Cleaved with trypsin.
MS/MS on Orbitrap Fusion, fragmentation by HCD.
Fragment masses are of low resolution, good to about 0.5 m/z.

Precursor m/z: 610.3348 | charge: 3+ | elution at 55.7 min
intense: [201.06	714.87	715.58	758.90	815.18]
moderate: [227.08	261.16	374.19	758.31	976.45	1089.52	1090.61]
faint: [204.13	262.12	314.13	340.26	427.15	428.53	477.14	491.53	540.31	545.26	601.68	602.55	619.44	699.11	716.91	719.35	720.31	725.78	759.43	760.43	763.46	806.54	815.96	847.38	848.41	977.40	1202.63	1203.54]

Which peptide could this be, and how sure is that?
TVLSPEIIEKESEIGGK
Chance of being right: 99%
Other possibilities: n/a

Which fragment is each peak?
ion	m/z
b2	201.06
y2	204.13
y3	261.16
b3	314.13
y4	374.19
b8++	427.15
y13+++	477.14
y10++	545.26
y11++	601.68
y13++	714.87
y7	719.35
y14++	758.90
y15++	815.18
y8	847.38
y8 iso1	848.41
y9	976.45
y9 iso1	977.40
y10	1089.52
y11	1202.63
y11 iso1	1203.54

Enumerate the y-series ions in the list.
y2, y3, y4, y7, y8, y9, y10, y11, y13, y14 and y15.

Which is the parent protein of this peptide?
ATP synthase subunit gamma, mitochondrial (ATPC, Q96250), residues 215 to 231 (shared; other genes: 2).